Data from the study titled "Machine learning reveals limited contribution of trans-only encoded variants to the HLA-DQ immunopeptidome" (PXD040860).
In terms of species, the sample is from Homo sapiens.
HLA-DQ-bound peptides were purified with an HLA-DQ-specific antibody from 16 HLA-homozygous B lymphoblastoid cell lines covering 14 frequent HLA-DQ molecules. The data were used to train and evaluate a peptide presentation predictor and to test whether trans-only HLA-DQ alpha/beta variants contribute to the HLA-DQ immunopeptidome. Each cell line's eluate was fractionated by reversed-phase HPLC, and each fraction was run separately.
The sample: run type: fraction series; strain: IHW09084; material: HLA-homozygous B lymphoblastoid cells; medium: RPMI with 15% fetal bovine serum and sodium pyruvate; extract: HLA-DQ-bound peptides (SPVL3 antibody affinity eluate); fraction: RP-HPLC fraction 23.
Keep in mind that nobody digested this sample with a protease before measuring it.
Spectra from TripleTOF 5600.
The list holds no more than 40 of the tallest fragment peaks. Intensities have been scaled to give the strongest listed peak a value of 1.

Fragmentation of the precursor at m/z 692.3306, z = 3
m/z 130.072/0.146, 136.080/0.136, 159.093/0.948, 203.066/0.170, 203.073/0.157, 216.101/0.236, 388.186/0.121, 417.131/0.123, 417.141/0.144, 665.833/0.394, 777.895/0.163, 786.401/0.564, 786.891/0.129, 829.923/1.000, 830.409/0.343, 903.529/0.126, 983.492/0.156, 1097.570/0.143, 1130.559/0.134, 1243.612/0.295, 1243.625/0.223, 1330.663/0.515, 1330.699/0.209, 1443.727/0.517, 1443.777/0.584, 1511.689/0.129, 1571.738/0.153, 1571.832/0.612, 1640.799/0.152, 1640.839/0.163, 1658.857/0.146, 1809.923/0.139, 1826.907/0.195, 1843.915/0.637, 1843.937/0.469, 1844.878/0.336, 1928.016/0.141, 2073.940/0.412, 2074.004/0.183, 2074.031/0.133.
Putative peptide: DDWSQLSIFRASKYSGSQ [probable]
Mods: none
Chemical formula: C91H135N25O31
Cleavages seen: 7 of 17
Observed mass: 2073.970 Da
Marked peaks:
- y(9), 983.49
- y(10), 1130.56
- y(11), 1243.63
- y(12), 1330.66
- y(12)²⁺, 665.83
- y(13), 1443.78
- y(14), 1571.83
- y(14)²⁺, 786.40
- y(15), 1658.86
- y(15)²⁺, 829.92
- b(3), 417.14
- y(2)-H2O, 216.10
- y(14)-NH3²⁺, 777.90
- y(15)-H2O, 1640.84
- y(16)-H2O, 1826.91
- a(2), 203.07
- imm(W), 159.09